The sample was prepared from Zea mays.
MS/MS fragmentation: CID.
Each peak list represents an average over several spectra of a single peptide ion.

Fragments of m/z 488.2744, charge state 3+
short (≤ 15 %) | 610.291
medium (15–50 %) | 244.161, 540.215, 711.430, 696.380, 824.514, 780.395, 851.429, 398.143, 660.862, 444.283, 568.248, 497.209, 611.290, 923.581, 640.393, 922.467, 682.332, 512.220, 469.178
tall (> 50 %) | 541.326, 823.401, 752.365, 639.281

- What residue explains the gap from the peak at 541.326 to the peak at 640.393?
  For a gap of 99.067, the match is valine (V), with residue mass 99.068.

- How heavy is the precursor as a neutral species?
  Mass (neutral) 1461.801 Da, computed as (m/z − 1.00728) × 3.

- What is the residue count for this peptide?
  The peptide is 14 residues long.

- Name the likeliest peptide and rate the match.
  {"AAEMHVIAVPSIPK": 0.99}

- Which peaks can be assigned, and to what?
  y5 at 541.326, b8 at 823.401, b7 at 752.365, b6 at 639.281, y2 at 244.161, b5 at 540.215, y7 at 711.430, y13 2+ at 696.380, y8 at 824.514, int(EMH) at 398.143, y12 2+ at 660.862, int(EMHV) at 497.209, a6 at 611.290, y9 at 923.581, y6 at 640.393, b9 at 922.467, a5 at 512.220, int(AEMH) at 469.178

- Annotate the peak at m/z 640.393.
  The ion y6 gives the peak at m/z 640.393; it corresponds to the last 6 residues (VPSIPK), charge 1+.